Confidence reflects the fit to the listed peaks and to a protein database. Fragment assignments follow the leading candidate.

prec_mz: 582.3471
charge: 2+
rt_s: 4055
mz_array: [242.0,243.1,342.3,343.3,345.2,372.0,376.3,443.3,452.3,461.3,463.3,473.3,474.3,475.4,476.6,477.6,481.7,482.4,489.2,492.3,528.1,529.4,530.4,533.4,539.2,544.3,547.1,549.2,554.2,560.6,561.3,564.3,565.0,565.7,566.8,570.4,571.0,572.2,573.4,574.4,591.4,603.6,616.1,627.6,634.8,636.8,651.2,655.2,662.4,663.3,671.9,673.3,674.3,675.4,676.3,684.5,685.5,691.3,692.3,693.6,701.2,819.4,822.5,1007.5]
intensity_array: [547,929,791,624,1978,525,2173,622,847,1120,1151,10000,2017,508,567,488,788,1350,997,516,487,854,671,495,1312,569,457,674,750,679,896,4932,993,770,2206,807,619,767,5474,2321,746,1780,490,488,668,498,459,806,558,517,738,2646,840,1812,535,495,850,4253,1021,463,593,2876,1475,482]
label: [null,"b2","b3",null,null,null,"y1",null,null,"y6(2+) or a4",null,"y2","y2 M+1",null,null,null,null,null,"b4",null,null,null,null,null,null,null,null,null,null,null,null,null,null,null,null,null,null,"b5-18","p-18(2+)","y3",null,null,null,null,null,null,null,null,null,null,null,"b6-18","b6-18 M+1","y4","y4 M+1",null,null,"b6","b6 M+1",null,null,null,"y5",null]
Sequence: LEVFTTPK[TMT6plex] (0.99)
Modified residues: a TMT 6/10/11-plex tag on K8 | Theoretical neutral mass: 1162.6801 Da | Cleavages seen: 6 of 7 | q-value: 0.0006 | Protein: Protein ELYS (AHCTF1, Q8WYP5) | Residues: 1252-1259 | Neutral mass: 1162.680 Da | Residues whose order the peaks leave open: L1-E2

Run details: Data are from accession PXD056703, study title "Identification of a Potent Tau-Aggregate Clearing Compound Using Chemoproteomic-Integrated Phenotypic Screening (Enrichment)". Species sampled: Homo sapiens. Sample conditions: strain: SH-SY5Y; material: cell lysate; extract: streptavidin enrichment of probe-labelled proteins. The protein sample was treated with trypsin for digestion. Instrument: Orbitrap Fusion Lumos; fragmentation: CID. Fragments were measured at unit resolution, so match them within 0.5 m/z.